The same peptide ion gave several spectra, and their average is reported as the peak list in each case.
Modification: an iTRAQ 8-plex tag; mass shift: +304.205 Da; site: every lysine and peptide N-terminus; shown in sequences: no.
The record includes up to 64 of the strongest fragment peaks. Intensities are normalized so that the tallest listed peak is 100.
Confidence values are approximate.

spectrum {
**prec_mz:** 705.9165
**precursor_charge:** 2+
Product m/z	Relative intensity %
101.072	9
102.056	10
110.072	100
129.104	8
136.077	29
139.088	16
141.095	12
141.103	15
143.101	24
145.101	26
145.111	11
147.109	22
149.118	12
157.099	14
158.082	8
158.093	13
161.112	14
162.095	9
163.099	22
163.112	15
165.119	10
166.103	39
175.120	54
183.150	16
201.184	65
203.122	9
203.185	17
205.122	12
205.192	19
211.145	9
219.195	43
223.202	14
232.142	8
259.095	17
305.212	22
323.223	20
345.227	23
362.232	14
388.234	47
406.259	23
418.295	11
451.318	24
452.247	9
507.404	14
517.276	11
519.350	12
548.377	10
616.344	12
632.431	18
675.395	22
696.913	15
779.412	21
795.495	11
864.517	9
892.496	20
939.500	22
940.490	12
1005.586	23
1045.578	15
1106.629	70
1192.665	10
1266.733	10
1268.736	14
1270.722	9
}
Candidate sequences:
#1 TLLYVEGVGR [0.99]
Modifications: only the fixed ones; Formula: C57[13C]7H107N16[15N]O18; Calculated mass: 1409.8185 Da; Explained intensity: 27%; From protein: Probable protein kinase UbiB (ubiB, P0A6A0); Protein positions: 408-417; Organism: Escherichia coli; Stretches of unproven order: G7-V8
Peaks accounted for:
- y1+, 175.12
- y4+, 388.23
- Imm-Y, 136.08
- b1+, 406.26
- y9+, 1005.59
- intact tag, 305.21
- y7+, 779.41
- y8+, 892.50
- b3+, 632.43
- parent-H2O++, 696.91
- y1-NH3+, 158.09
- b2+, 519.35
- y6+, 616.34
- b4+, 795.50
- y5+, 517.28
- Imm-E, 102.06
- y2+, 232.14

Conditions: Derived from Escherichia coli. The fragments were produced by HCD.